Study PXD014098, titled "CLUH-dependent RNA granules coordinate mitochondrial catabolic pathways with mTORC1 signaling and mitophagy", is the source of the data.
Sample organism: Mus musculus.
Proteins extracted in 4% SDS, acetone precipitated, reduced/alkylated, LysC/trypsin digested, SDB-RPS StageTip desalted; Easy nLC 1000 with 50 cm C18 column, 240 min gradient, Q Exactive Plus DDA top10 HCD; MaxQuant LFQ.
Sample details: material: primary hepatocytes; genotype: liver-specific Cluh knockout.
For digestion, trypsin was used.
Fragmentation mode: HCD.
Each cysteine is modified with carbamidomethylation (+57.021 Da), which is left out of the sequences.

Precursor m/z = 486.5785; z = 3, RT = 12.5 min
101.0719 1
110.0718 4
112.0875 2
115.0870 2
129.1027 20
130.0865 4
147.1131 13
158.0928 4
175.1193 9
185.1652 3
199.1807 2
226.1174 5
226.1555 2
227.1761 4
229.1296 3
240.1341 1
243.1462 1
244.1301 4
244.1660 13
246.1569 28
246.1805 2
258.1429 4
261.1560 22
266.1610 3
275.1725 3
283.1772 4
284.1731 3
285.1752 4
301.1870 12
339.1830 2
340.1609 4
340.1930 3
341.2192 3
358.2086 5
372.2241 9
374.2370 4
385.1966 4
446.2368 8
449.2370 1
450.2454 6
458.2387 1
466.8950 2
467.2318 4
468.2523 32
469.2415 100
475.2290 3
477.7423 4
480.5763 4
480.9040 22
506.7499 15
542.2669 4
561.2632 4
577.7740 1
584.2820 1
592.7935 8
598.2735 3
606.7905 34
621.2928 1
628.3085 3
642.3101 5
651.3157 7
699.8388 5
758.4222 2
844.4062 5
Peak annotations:
- R-NH3 immonium, 112.09
- y1-NH3, 158.09
- y1, 175.12
- y2-NH3, 229.13
- y2, 246.16
- b3, 385.20
- y4, 446.24
- b7++, 449.24
- precursor-H2O+++, 480.58
- precursor-NH3+++, 480.90
- b8++, 506.75
- b9++, 542.27
- y5, 561.26
- b10-NH3++, 598.27
- b10++, 606.79
- b11++, 642.31
- y11++, 651.32
Best candidate: RNNLNREDAEAR
Certainty: confident, 99%
Modifications: none | Calculated monoisotopic mass: 1456.7131 Da | Mass error: +0.4 ppm | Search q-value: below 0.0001 | Species: Mus musculus | Measured neutral mass: 1456.714 Da | Order not fixed by the main ion series: L4-E7